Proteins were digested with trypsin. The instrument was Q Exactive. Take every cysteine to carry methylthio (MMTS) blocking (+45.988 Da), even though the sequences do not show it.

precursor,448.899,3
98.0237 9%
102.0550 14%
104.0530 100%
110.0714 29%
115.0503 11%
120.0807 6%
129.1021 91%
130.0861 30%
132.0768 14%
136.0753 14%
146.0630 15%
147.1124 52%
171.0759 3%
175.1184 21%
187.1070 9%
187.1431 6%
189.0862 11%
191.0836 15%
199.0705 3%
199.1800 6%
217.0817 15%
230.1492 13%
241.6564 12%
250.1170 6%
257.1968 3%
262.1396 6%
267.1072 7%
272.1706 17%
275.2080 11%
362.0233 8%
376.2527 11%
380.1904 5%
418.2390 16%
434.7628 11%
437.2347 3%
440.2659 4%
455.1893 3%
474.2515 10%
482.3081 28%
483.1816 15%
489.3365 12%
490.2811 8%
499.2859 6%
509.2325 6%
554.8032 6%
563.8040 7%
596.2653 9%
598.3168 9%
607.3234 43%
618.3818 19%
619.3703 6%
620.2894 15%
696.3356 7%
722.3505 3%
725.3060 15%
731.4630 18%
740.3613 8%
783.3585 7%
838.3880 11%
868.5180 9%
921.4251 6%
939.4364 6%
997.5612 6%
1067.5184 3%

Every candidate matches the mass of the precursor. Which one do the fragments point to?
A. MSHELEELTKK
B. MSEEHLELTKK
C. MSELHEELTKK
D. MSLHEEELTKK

B (MSEEHLELTKK). b and y ions with a match: 7 for A, 12 for B, 9 for C and 7 for D.

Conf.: 0.99
Fragment ions:
Imm-E 102.0550
Imm-M 104.0530
Imm-H 110.0714
y1-H2O+ 129.1021
y1-NH3+ 130.0861
y1+ 147.1124
internal SE-CO 189.0862
a2+ 191.0836
internal SE-H2O 199.0705
internal SE 217.0817
internal TK 230.1492
y2-H2O+ 257.1968
internal EH 267.1072
y2+ 275.2080
y3+ 376.2527
internal EHL 380.1904
y7++ 434.7628
internal SEEH 483.1816
y4+ 489.3365
y8-H2O++ 490.2811
y8++ 499.2859
internal EEHL 509.2325
y9-H2O++ 554.8032
y9++ 563.8040
y10-H2O++ 598.3168
y10++ 607.3234
y5+ 618.3818
y6+ 731.4630
y7+ 868.5180
y8+ 997.5612